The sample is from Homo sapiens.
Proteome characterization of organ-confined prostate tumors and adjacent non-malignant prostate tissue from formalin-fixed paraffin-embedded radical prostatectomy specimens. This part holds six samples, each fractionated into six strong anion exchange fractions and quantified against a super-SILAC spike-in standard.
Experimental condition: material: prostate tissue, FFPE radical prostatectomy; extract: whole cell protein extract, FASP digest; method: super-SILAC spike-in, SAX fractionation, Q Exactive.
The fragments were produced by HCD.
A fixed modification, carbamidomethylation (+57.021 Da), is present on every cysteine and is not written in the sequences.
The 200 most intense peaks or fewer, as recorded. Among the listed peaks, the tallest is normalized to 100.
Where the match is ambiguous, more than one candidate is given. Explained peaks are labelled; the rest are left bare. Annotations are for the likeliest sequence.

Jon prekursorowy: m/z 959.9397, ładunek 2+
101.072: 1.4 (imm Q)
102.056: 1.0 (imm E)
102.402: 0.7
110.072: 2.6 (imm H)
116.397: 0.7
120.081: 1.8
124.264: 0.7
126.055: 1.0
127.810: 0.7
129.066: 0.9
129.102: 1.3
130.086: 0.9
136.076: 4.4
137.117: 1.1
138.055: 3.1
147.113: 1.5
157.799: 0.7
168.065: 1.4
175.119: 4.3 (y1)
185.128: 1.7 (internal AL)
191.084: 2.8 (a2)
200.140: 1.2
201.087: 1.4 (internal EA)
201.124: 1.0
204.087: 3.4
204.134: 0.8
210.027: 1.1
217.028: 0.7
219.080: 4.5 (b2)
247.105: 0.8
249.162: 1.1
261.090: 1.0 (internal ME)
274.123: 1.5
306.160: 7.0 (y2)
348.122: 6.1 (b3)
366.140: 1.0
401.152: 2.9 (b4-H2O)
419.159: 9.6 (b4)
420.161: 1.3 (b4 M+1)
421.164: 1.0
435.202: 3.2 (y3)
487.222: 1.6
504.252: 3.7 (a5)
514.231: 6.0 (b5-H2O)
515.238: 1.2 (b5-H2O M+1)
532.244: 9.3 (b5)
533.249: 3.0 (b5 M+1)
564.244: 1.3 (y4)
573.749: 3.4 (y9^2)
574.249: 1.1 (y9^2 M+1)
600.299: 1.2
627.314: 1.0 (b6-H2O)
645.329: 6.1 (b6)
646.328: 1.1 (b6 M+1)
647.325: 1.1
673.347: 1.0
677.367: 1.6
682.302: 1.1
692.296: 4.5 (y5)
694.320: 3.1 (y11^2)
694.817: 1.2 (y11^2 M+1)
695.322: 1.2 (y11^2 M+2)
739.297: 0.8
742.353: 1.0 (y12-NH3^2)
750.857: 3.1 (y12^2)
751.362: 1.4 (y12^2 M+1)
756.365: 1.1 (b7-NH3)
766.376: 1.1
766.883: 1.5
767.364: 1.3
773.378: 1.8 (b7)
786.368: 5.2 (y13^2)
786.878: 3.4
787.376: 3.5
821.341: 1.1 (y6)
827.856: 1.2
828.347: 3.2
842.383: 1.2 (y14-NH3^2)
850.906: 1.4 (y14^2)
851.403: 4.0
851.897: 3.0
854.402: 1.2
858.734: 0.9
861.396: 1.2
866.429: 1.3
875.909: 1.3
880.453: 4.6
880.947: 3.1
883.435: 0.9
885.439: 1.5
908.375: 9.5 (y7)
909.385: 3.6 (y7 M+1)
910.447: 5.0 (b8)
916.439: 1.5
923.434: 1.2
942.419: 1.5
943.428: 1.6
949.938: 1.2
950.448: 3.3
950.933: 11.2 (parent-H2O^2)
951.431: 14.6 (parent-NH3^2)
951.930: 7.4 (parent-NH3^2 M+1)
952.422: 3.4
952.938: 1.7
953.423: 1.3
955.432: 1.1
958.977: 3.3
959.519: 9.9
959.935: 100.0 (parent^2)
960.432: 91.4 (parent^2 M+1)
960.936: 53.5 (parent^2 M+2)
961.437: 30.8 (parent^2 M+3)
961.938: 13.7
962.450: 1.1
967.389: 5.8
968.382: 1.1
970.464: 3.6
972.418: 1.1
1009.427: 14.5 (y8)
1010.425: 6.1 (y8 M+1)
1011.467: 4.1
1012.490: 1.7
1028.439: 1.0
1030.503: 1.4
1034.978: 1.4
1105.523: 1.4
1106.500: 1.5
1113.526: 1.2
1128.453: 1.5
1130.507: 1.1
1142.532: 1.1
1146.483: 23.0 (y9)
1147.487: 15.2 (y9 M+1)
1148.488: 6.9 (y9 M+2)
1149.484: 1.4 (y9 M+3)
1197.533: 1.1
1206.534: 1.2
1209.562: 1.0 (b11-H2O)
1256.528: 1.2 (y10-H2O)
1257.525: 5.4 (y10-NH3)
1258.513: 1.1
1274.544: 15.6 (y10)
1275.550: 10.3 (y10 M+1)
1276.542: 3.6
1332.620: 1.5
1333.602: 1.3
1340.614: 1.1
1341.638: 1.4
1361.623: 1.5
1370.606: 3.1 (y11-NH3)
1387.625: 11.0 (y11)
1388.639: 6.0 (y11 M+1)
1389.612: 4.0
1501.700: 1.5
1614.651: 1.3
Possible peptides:
1) SMEALLQHTSEQEEMR (firm, 99%)
Chemical formula: C77H127N23O30S2
Bond coverage: 14 of 15
Protein match: Protein transport protein Sec16A (SEC16A, O15027)
Species: Homo sapiens
Order not fixed by the main ion series: S1-M2